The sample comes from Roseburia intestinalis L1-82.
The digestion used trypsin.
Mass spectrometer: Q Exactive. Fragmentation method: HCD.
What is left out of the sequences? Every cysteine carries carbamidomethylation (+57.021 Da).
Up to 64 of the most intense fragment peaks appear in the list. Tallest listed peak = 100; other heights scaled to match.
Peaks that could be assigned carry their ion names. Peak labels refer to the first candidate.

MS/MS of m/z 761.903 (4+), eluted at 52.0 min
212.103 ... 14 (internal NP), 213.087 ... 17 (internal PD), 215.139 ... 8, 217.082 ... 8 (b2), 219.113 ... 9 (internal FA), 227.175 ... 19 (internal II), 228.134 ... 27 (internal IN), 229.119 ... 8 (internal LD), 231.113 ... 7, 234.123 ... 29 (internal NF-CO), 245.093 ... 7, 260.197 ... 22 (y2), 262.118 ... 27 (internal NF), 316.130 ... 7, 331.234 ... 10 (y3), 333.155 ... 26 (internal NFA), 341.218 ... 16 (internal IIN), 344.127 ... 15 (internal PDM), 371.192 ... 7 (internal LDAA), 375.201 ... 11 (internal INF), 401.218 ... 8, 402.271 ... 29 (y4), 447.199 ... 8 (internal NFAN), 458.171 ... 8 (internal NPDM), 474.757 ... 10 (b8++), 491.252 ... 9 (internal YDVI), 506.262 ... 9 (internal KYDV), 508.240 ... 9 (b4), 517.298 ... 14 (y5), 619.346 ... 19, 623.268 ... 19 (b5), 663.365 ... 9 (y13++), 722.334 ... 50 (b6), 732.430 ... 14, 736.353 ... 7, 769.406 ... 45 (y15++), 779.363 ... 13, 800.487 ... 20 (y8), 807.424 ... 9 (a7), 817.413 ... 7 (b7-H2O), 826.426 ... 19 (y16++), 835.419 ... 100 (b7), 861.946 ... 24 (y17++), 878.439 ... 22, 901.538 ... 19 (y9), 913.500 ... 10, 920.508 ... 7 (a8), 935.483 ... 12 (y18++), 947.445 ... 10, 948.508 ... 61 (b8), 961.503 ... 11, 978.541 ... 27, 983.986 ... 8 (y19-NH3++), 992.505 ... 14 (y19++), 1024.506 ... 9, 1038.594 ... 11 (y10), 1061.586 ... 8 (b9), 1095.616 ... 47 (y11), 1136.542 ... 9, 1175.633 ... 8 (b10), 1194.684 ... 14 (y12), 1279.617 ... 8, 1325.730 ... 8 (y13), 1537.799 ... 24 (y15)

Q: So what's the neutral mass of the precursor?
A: Taking the proton mass 1.00728 off the m/z and then multiplying by 4 gives 3043.583 Da.

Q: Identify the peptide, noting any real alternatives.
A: SEKYDVIIINFANPDMVGHTGILDAAIK 99%

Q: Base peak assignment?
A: What appears at m/z 835.419 is b7, namely the first 7 residues (SEKYDVI), charge 1+.

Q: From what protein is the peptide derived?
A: 2,3-bisphosphoglycerate-independent phosphoglycerate mutase (gpmI, C7GDM9), residues 387 to 414.

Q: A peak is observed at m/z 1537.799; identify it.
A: mz=1537.799; ion=y15; description=the last 15 residues (PDMVGHTGILDAAIK), charge 1+